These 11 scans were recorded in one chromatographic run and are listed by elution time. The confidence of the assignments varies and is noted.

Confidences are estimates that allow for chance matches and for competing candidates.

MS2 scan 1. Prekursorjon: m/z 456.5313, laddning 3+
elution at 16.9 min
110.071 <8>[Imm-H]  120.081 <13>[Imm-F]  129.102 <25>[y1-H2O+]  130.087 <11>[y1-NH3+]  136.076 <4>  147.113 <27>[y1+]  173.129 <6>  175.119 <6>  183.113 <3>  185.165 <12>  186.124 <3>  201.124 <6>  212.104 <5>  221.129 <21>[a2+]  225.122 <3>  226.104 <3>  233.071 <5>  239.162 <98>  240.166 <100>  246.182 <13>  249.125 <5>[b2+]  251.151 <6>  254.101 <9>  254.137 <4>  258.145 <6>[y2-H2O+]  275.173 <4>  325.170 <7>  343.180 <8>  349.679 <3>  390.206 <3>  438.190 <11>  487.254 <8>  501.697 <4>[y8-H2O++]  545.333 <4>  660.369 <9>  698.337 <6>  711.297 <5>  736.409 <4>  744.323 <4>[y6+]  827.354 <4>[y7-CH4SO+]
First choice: TFVEM(+15.99)DSHEEK (fairly high, 90%)
Formula: C57H86N14O23S | Precursor mass error: +0.7 ppm | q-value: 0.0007 | Order not fixed by the main ion series: T1-F2, V3-M5, D6-E10

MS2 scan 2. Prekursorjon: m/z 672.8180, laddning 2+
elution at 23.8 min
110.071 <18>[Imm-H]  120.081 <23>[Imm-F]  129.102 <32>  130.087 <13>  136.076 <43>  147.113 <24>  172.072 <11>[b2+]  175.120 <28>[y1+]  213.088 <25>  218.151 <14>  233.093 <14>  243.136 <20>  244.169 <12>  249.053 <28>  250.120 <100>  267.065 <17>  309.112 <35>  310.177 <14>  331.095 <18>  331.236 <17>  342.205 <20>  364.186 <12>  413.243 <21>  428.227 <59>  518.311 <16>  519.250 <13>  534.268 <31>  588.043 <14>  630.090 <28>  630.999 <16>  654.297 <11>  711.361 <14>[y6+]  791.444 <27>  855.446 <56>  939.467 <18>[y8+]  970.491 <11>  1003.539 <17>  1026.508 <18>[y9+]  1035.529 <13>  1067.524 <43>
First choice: GNFSDLEAHAQR (fairly high, 85%); or something else (very low, 15%)
Formula: C56H85N19O20 | Precursor mass error: -0.3 ppm | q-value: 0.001 | Order not fixed by the main ion series: G1-N2, D5-L6, E7-Q11

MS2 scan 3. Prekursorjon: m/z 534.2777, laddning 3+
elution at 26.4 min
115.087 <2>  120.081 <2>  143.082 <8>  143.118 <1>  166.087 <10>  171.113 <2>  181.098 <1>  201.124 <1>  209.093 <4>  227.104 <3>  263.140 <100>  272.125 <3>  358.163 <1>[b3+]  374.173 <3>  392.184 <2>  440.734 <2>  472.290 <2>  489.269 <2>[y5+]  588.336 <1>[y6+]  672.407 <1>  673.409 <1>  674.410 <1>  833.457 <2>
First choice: IEDLSQQAQVAAAEK (low, 60%); or something else (low, 40%)

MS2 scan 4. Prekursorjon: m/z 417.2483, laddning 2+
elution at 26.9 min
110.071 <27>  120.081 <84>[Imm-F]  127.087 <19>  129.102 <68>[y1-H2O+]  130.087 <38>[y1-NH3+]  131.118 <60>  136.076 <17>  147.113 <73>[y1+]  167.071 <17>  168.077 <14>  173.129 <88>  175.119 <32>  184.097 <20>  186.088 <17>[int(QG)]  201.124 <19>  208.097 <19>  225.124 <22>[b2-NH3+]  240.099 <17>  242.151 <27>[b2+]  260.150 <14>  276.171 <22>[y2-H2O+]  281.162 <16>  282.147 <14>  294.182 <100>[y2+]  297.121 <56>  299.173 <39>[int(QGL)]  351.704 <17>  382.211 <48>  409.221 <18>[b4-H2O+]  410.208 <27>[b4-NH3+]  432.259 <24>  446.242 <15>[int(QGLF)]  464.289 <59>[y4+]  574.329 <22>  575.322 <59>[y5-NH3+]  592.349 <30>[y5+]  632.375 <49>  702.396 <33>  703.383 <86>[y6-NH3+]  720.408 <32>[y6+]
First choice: IQQGLFK (high, 99%)
Formula: C39H64N10O10 | Precursor mass error: +1.6 ppm | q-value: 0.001 | Protein match: Protein clueless (clu, A1ZAB5) | Order not fixed by the main ion series: G4-L5

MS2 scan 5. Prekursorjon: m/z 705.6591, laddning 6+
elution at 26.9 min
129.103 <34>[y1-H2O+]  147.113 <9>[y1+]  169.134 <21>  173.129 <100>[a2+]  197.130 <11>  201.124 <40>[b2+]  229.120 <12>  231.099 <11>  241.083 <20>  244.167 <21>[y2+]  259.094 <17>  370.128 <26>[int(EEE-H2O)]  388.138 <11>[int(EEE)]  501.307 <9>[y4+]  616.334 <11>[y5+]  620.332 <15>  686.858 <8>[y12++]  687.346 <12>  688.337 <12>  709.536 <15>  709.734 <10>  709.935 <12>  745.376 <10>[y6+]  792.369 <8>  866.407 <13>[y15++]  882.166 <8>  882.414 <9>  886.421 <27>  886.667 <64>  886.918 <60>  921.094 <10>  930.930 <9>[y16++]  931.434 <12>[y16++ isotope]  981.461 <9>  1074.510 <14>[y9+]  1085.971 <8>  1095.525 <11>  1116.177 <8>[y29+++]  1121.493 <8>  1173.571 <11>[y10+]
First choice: TVEEEVPVEEEAKPEKSEDDVEDEDAKVEEAEDEKPK (fairly high, 90%)
Formula: C176H278N42O78 | Precursor mass error: +0.7 ppm | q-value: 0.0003 | Protein match: Heat shock protein 83 (Gp93, Q9VAY2) | Order not fixed by the main ion series: T1-V2, E3-V8, E9-V21, D23-D25, A26-K27, E29-A31, E34-K35

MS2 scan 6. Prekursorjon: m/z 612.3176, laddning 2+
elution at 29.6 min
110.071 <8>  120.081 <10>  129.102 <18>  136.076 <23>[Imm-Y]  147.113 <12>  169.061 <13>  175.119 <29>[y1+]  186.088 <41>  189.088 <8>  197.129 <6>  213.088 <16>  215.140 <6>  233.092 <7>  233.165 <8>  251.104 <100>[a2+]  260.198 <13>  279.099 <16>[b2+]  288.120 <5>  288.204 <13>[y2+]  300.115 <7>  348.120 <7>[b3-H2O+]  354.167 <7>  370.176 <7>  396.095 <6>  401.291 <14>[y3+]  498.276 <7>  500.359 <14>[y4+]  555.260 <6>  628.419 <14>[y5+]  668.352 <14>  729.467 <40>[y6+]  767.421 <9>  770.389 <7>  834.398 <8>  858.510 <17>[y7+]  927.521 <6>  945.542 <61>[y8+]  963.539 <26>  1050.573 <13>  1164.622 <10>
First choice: DYSETQVIIR (high, 99%)
Formula: C53H86N14O19 | Precursor mass error: +1.0 ppm | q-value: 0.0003 | Protein match: GMP synthase (glutamine-hydrolyzing) (bur, Q8WSN4) | Order not fixed by the main ion series: D1-Y2
Looks chimeric with: GQLPDYNSPVVLHNER, 3+, precursor 613.31. Ions: b2+ 186.088, y5+ 668.352, y6+ 767.421, y8+ 963.539, y9+ 1050.573, y10+ 1164.622

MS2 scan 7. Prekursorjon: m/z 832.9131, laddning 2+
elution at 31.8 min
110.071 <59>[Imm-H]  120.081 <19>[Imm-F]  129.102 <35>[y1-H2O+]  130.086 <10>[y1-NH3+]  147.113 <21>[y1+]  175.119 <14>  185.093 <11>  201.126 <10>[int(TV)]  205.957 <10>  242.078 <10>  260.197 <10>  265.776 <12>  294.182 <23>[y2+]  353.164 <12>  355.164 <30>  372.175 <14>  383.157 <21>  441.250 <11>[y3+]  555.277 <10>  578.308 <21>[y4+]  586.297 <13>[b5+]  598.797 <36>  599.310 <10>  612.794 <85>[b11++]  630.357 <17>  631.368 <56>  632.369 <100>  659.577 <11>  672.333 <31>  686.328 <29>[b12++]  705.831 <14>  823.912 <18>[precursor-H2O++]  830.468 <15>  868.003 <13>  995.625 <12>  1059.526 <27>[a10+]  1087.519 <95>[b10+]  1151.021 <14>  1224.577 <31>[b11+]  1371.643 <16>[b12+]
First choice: DTVNRPGFAEHFFK (fairly high, 90%)
Formula: C77H109N21O21 | Precursor mass error: +0.6 ppm | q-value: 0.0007 | Order not fixed by the main ion series: D1-R5, P6-E10

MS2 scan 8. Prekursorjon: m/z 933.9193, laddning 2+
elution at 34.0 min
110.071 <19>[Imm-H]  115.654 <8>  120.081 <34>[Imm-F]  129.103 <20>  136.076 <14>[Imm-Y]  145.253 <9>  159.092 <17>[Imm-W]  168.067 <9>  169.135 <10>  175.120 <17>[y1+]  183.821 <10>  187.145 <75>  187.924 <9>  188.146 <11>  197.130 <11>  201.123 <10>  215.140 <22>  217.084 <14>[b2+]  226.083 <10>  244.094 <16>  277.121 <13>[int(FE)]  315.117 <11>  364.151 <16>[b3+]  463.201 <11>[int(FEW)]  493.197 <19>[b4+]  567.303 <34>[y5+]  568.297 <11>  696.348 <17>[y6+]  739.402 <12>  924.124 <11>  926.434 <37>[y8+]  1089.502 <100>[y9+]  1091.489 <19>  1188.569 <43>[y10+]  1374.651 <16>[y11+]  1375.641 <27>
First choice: TDFEWVYTEEPHASR (high, 99%)
Formula: C84H115N21O28 | Precursor mass error: +1.1 ppm | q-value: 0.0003 | Protein match: Sphingolipid delta(4)-desaturase DES1 (ifc, Q94515) | Order not fixed by the main ion series: T1-D2, T8-E9, P11-S14

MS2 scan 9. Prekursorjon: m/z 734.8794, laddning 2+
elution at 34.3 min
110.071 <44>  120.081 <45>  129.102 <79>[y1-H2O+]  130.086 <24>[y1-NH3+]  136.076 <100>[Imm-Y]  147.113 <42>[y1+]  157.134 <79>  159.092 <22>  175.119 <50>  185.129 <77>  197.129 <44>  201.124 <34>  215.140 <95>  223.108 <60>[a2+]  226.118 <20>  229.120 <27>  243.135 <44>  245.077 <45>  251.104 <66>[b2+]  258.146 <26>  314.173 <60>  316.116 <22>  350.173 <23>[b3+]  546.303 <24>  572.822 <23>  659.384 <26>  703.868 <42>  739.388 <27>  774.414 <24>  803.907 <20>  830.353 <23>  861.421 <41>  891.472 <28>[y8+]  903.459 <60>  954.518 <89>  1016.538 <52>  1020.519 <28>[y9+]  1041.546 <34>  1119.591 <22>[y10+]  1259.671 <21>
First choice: SYVVELQSTLSDK (fairly high, 90%)
Formula: C64H105N15O24 | Precursor mass error: -1.0 ppm | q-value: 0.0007 | Order not fixed by the main ion series: S1-Y2, L6-D12

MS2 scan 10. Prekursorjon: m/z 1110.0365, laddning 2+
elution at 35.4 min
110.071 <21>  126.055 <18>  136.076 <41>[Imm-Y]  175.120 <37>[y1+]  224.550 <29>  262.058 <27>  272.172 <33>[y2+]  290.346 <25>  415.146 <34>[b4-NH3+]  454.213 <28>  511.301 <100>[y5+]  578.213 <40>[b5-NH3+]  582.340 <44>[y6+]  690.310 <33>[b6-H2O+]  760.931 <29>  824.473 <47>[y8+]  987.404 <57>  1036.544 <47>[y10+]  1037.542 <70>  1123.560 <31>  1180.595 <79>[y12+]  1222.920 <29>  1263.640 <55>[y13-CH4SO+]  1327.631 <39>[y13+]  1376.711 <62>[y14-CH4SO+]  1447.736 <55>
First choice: QSTDYLALM(+15.99)GSPDELAPAAPR (fairly high, 90%)
Formula: C95H151N25O34S | Precursor mass error: +0.4 ppm | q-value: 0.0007 | Order not fixed by the main ion series: Q1-L8, G10-S11, P12-D13, E14-L15, P17-A19

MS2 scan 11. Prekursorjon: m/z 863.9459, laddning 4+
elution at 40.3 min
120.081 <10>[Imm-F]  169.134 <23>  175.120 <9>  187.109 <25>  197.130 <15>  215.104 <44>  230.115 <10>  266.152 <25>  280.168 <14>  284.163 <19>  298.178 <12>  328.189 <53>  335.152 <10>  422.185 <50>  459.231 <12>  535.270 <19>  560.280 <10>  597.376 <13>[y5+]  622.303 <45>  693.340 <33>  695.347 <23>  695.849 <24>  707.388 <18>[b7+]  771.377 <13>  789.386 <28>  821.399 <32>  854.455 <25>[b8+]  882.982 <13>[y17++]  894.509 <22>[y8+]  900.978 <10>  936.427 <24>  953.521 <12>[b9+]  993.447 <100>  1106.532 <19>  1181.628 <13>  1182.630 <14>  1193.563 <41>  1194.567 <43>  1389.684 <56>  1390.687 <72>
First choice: HAGVLTQFVEM(+15.99)MTNLPLNTTTATAPAEPQKPK (very low, 30%); or HAGVLTQFVEMM(+15.99)TNLPLNTTTATAPAEPQKPK (very low, 25%); or something else (low, 45%)
The fragments leave the site open.

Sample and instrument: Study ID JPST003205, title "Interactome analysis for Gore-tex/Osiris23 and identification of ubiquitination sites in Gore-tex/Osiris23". Sample organism: Drosophila melanogaster. The study asks how the ER protein Gore-tex/Osiris23 (Gox) drives nanopore formation in Drosophila olfactory hair cuticle through ER-phagy and endocytosis. Affinity purification mass spectrometry of tagged Gox expressed in S2 cells was used to find interacting proteins, and a PTM analysis mapped Gox ubiquitination sites. Conditions of this sample: strain: Schneider 2 (S2) cells; material: cultured cells; medium: Sf-900II serum-free medium. Enzyme: trypsin.